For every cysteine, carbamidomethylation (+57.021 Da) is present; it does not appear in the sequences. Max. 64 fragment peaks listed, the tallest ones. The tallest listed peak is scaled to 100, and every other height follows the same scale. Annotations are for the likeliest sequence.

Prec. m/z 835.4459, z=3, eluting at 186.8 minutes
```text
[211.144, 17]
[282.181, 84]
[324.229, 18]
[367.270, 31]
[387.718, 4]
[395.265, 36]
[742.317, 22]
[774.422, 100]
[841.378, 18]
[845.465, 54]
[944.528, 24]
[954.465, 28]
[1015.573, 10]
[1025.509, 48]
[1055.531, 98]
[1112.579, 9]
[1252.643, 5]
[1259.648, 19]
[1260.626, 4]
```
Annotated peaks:
y7 774.422
y19++ 1055.531
b3 282.181
y8 845.465
b4 395.265
a4 367.270
y9 944.528
y12 1259.648
internal PLL 324.229
internal PL 211.144
y10 1015.573
y7++ 387.718
Best match: APLLPEGYYLKDEAVAPAFNAVR
Est. probability: 0.90
Modified residues: none | Formula: C117H178N28O33 | Calculated monoisotopic mass: 2503.3111 Da | Share of listed intensity explained: 79% | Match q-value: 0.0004 | Source protein: Mannosyltransferase (PP_1780, Q88LZ6) | Protein's organism: Pseudomonas putida | Observed mass: 2503.316 Da

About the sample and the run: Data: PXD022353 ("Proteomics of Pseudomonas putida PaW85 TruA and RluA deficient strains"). Taxonomy: Pseudomonas putida KT2440. Experimental condition: strain: PaW85 (KT2440 isogenic); material: whole cells; genotype: truA deletion; medium: M9 glucose + casamino acids; time: mid-log phase. enzyme=trypsin. Instrument: LTQ Orbitrap XL.